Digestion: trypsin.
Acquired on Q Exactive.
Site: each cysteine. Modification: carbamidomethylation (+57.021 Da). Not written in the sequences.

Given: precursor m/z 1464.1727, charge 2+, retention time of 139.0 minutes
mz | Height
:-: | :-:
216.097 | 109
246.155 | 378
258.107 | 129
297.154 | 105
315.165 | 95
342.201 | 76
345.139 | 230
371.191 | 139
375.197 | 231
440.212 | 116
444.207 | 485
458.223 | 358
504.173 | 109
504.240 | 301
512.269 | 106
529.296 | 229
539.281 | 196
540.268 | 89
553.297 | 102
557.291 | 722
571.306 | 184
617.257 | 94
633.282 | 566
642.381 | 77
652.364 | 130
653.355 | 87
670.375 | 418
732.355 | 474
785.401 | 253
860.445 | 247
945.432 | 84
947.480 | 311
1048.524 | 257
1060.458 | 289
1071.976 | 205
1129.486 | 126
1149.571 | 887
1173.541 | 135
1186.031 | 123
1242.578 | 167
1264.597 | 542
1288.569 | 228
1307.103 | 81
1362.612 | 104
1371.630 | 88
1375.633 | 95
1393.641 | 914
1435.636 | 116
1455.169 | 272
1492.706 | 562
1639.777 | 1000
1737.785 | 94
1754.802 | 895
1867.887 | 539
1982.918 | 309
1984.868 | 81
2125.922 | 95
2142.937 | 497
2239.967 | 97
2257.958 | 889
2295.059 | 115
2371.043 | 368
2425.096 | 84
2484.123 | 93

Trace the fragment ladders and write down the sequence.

With a charge of 2+, the precursor at m/z 1464.1727 amounts to 2926.331 Da as a neutral molecule.

Stepping through the y ions from the C-terminus, beginning from water plus a proton (19.018):
y2 246.155: +227.137 = a gap (could be A + R, or L/I + N, or Q + V, in either order)
y3 375.197: +129.042 = E
y4 504.240: +129.043 = E
y5 633.282: +129.042 = E
y6 732.355: +99.073 = V
y7 860.445: +128.090 = K
y8 947.480: +87.035 = S
y9 1048.524: +101.044 = T
y10 1149.571: +101.047 = T
y11 1264.597: +115.026 = D
y12 1393.641: +129.044 = E
y13 1492.706: +99.065 = V
y14 1639.777: +147.071 = F
y15 1754.802: +115.025 = D
y16 1867.887: +113.085 = L/I
y17 1982.918: +115.031 = D
y18 2142.937: +160.019 = C(+57.02)
y19 2257.958: +115.021 = D
y20 2371.043: +113.085 = L/I
y21 2484.123: +113.080 = L/I
Going from the last y ion to the whole peptide (MH+): 443.22 = an unread stretch

Start at 1.007 (a proton) and follow the b series from the N-terminus:
b? 315.165: +314.158 = a gap (could be K + W, or Q + W, in either order)
b? 444.207: +129.042 = E
b? 557.291: +113.084 = L/I
b? 670.375: +113.084 = L/I
b? 785.401: +115.026 = D
b? 945.432: +160.031 = C(+57.02)
b? 1060.458: +115.026 = D
b? 1173.541: +113.083 = L/I
b? 1288.569: +115.028 = D
b? 1435.636: +147.067 = F
b? 2295.059: +859.423 = an unread stretch

The steps fix <gap 314.158>ELLDCDLDFVEDTTSKVEEE<gap 227.137>, where a mass stands for residues that they leave open. Leu and Ile weigh the same, so both are written L.

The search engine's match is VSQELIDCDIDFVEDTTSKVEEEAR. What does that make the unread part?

- VSQ: calculated 314.159, observed 314.158
- AR: calculated 227.138, observed 227.137
Total: 2926.339 Da calculated, 2926.331 Da from the precursor.

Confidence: very strong
Interpreted peaks:
mz,ion
216.097,internal SQ
246.155,y2
258.107,internal QE
297.154,b3-H2O
315.165,b3
342.201,internal LID
345.139,internal SQE
371.191,internal QEL
375.197,y3
444.207,b4
458.223,internal SQEL
504.173,internal IDCD
504.240,y4
529.296,a5
539.281,b5-H2O
540.268,b5-NH3
557.291,b5
633.282,y5
642.381,a6
652.364,b6-H2O
670.375,b6
732.355,y6
785.401,b7
860.445,y7
945.432,b8
947.480,y8
1048.524,y9
1060.458,b9
1071.976,y18++
1129.486,y19++
1149.571,y10
1173.541,b10
1186.031,y20++
1242.578,y21++
1264.597,y11
1288.569,b11
1307.103,y22++
1362.612,y23-NH3++
1375.633,y12-H2O
1393.641,y12
1435.636,b12
1455.169,parent-H2O++
1492.706,y13
1639.777,y14
1737.785,y15-NH3
1754.802,y15
1867.887,y16
1982.918,y17
2125.922,y18-NH3
2142.937,y18
2239.967,y19-H2O
2257.958,y19
2295.059,b20
2371.043,y20
2484.123,y21